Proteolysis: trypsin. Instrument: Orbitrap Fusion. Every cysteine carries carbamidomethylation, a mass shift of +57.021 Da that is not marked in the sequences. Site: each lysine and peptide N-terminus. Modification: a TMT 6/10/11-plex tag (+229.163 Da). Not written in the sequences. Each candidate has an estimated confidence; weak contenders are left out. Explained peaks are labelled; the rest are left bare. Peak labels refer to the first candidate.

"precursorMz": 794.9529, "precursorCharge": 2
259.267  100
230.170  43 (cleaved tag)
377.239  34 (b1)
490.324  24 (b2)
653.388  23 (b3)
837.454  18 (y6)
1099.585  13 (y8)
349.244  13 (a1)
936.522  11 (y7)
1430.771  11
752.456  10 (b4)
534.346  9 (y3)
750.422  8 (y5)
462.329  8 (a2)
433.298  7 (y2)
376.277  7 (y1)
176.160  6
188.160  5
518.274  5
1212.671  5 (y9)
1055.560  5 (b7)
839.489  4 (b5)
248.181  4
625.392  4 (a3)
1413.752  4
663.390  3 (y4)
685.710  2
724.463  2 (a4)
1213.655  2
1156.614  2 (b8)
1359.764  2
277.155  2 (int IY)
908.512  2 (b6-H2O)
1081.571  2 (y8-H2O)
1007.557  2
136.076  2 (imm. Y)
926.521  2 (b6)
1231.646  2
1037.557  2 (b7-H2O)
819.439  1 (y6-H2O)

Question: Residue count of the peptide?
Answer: The peptide has 10 residues.

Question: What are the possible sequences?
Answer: {"FIYVSSETGK": 0.99}